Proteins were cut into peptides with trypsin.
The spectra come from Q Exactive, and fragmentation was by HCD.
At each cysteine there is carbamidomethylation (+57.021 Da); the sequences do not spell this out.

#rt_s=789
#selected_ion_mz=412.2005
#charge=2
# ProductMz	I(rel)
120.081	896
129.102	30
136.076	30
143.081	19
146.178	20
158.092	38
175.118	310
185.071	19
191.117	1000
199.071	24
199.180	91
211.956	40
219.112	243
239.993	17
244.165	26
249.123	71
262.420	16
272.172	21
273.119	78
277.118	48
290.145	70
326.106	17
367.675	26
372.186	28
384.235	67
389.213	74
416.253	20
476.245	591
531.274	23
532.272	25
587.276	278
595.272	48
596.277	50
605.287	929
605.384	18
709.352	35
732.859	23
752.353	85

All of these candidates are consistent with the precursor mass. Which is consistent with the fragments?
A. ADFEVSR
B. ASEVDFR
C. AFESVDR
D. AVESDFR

C fits best. b and y ions that find a matching peak: 2 for A, 2 for B, 7 for C and 2 for D.

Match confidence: very high
Annotation: 120.081 = F immonium; 158.092 = y1-NH3; 175.118 = y1; 191.117 = a2; 219.112 = b2; 249.123 = internal FE-CO; 273.119 = y2-NH3; 277.118 = internal FE; 290.145 = y2; 367.675 = y6-H2O++; 372.186 = y3-NH3; 389.213 = y3; 476.245 = y4; 587.276 = y5-H2O; 605.287 = y5; 752.353 = y6